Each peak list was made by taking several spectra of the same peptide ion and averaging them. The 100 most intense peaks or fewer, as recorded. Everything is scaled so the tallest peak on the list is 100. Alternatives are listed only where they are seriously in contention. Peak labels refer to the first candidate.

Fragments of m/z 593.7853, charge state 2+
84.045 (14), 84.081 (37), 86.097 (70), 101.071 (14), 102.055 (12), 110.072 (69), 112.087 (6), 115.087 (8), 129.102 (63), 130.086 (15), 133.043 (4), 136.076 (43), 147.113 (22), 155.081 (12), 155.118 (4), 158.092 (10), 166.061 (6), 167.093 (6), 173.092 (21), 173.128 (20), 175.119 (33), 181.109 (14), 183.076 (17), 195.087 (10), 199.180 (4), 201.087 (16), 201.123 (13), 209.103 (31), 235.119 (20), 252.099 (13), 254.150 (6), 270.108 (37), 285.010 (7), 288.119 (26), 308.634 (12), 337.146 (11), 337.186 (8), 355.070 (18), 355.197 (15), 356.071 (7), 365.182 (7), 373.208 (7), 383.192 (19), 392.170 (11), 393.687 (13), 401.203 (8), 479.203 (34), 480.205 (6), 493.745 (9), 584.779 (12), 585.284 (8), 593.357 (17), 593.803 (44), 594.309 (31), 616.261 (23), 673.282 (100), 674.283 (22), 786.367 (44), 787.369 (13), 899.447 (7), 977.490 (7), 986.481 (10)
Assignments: 175.119 y1, 392.170 y3, 479.203 y4, 616.261 y5, 308.634 y5(2+), 673.282 y6, 337.146 y6(2+), 786.367 y7, 393.687 y7(2+), 899.447 y8, 986.481 y9, 493.745 y9(2+), 201.087 b2, 288.119 b3, 401.203 b4, 158.092 y1-NH3, 183.076 b2-H2O, 270.108 b3-H2O, 383.192 b4-H2O, 102.055 a1, 173.092 a2, 373.208 a4, 584.779 precursor-H2O(2+), 167.093 int. GH-CO, 173.128 int. SL-CO, 195.087 int. GH, 201.123 int. SL, 84.045 imm(E-H2O), 86.097 imm(L/I), 110.072 imm(H), 112.087 imm(R-NH3), 133.043 imm(C(cam)), 480.205 y4+i, 585.284 precursor-H2O(2+)+i, 674.283 y6+i, 787.369 y7+i
Potential peptides: {"EASLLGHSGC[Carbamidomethyl]R": "99%"}
Modified residues: carbamidomethylation on C10 | Molecular formula: C47H79N17O17S | Monoisotopic mass: 1185.5561 Da | Explained intensity: 61% | Backbone bonds with an ion: 8 of 10 | Organism: Escherichia coli | Residues the ladder does not order: E1-A2, G9-C10

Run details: Sample origin: Escherichia coli. Fragmentation | HCD.